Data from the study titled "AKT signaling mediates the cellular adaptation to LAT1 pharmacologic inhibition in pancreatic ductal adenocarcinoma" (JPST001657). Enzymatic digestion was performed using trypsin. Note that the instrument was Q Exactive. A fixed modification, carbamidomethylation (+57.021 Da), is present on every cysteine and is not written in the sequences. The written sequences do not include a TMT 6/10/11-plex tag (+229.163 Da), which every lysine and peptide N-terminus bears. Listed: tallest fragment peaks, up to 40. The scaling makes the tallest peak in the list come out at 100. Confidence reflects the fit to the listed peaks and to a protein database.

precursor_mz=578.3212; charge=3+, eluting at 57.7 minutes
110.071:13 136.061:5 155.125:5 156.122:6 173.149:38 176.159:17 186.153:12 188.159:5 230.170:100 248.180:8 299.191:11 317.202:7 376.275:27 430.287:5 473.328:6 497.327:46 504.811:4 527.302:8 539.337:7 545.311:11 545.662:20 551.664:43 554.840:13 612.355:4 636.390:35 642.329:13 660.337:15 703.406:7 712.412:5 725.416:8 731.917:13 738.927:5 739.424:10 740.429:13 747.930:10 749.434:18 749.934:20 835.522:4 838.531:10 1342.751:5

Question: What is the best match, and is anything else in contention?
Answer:
1) S[Phospho]LDDKPYK	99%

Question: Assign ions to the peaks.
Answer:
m/z 230.170: intact tag
m/z 376.275: y1
m/z 497.327: y4^2+
m/z 527.302: b3-98
m/z 539.337: y2
m/z 545.662: precursor-98^3+
m/z 554.840: y5^2+
m/z 612.355: y6^2+
m/z 636.390: y3
m/z 642.329: b4-98

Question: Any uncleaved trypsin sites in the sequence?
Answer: Missed sites: 0.

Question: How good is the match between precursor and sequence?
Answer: The calculated m/z is 578.3212, so the error is 0.0 ppm.